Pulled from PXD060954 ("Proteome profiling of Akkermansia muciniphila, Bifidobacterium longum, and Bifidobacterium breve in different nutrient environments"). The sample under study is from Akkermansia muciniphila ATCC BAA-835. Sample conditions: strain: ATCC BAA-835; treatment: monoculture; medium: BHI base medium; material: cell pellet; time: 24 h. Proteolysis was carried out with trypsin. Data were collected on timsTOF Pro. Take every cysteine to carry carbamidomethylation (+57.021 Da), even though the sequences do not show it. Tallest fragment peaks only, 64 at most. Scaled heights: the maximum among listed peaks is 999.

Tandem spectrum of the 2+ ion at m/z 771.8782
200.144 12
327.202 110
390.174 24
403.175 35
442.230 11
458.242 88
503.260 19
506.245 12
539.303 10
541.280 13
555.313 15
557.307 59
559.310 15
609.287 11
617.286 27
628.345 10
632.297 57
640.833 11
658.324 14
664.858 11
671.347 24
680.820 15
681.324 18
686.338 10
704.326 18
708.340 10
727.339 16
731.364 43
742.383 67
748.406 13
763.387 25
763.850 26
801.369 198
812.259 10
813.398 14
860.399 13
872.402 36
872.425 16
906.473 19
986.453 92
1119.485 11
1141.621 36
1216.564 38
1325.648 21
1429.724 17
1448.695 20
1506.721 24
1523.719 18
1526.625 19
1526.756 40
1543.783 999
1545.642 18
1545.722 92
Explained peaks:
* 617.286 = y5
* 704.326 = y6
* 801.369 = y7
* 872.402 = y8
* 986.453 = y9
* 1216.564 = y11
* 658.324 = y12++
* 327.202 = b3
* 458.242 = b4
* 557.307 = b5
* 671.347 = b6
* 742.383 = b7
* 539.303 = b5-H2O
Proposed sequence: NLVMVNAPSPEESR
Assignment confidence: 99%
Modified residues: none; Chemical formula: C64H107N19O23S; Theoretical neutral mass: 1541.7508 Da; Bond coverage: 8 of 13; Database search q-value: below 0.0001; Protein: Glycosyl transferase family 51 (Amuc_1241, B2URI1); Protein positions: 473-486; Residues the ladder does not order: N1-L2, P10-R14